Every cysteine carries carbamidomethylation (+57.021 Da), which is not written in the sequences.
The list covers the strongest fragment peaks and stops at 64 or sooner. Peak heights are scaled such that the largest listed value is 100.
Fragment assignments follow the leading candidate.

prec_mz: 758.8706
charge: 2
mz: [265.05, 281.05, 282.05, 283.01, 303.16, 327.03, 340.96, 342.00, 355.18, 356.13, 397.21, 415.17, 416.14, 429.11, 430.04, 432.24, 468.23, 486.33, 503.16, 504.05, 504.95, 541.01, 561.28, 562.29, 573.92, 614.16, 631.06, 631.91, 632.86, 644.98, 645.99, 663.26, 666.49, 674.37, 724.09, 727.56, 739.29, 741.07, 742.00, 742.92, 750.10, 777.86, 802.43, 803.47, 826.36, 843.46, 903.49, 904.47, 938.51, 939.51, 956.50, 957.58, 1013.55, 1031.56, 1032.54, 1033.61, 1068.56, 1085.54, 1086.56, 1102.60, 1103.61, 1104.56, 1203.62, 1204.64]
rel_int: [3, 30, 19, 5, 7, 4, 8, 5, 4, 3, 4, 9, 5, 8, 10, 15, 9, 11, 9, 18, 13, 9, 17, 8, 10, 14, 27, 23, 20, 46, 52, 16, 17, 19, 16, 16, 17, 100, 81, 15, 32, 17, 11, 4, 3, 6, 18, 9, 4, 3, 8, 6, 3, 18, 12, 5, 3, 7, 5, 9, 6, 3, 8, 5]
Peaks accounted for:
303.16: y(2)
397.21: b(4)-H2O
415.17: b(4)
432.24: y(3)
468.23: b(5)-H2O
486.33: b(5)
561.28: y(4)
562.29: y(4) 13C
614.16: b(6)
666.49: y(11)(2+)
674.37: y(5)
750.10: precursor-H2O(2+)
802.43: y(6)
803.47: y(6) 13C
826.36: b(8)-NH3
843.46: b(8)
903.49: y(7)
904.47: y(7) 13C
938.51: b(9)-H2O
956.50: b(9)
1013.55: y(8)-H2O
1031.56: y(8)
1032.54: y(8) 13C
1068.56: b(10)-NH3
1102.60: y(9)
1103.61: y(9) 13C
1203.62: y(10)
1204.64: y(10) 13C
Sequence: GQQTAQTQLEQ[Deamidated]QR (strong); or GQQTAQTQLEQQ[Deamidated]R (very weak)
Positional isomers that this scan does not fully resolve.
Modified residues: deamidation on Q11; Molecular formula: C60H101N21O25; Monoisotopic mass: 1515.7277 Da; Mass error: -0.7 ppm; Explained intensity: 31%; Bonds covered: 10 of 12; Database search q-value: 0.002; Protein: SWI/SNF chromatin-remodeling complex subunit SNF5 (SNF5, P18480); Protein positions: 175-187; Precursor neutral mass: 1515.727 Da; Stretches of unproven order: G1-Q2, Q12-R13

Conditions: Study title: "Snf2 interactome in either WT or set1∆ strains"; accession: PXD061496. This sample is of Saccharomyces cerevisiae origin. The sample: material: Snf2-GFP affinity purification; extract: GFP nanobody pull-down, in-gel trypsin digest. The protein sample was treated with trypsin for digestion. Acquisition instrument: Orbitrap Fusion. Low-resolution MS/MS; allow 0.5 m/z on fragment masses.